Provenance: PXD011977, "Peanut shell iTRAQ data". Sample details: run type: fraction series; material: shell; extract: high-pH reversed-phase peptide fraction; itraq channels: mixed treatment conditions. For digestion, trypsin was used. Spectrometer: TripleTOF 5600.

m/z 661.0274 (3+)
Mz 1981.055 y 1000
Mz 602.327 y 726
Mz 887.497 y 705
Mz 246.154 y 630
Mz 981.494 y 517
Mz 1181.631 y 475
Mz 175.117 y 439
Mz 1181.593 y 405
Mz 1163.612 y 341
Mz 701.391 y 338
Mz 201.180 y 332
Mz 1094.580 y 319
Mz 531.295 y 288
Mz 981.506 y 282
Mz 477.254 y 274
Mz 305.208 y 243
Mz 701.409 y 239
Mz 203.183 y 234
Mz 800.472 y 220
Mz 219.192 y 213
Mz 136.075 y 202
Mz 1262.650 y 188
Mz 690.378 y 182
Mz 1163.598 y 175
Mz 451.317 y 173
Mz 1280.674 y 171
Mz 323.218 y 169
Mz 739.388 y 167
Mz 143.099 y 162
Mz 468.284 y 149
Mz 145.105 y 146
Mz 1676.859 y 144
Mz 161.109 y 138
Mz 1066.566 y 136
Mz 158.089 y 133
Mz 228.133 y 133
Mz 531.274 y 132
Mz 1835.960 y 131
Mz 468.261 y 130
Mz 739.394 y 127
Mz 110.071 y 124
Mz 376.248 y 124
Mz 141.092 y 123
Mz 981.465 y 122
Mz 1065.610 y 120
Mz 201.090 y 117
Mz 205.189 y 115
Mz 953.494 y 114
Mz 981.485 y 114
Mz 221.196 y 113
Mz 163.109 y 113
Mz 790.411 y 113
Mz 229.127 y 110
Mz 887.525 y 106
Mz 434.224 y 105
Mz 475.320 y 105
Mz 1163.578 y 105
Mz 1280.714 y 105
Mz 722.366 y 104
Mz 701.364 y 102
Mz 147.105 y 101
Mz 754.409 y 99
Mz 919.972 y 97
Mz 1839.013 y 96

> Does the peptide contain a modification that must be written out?
Yes. Present: an iTRAQ 8-plex tag on the N-terminus.

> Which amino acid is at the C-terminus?
Arginine, R.

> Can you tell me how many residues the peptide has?
15 residues long.

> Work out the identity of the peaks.
ion	m/z
y1 +R	175.117
y2 +A	246.154
y5 +GVE	531.295
y6 +A	602.327
y7 +V	701.391
y8 +V	800.472
y9 +S	887.497
b1 +[+304.2054]-Y	468.284
b3 +RD	739.394
b5 +QN	981.506
b6 +I	1094.580
b7 +S	1181.631
b8 +V	1280.674
b9^2 +V	690.378
b11^2 +AG	754.409
y2-NH3	229.127
b3-NH3	722.366
b7-H2O	1163.612
int. NI	228.133
immonium Y	136.075

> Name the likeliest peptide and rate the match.
[+304.2054]-YRDQNISVVAGVEAR - very high

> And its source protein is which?
adenine phosphoribosyltransferase (Ahy_A07g033117, A0A445C8I1), residues 144 to 158; it is shared, with other genes numbering 1.

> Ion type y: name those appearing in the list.
y1, y2, y5, y6, y7, y8 and y9.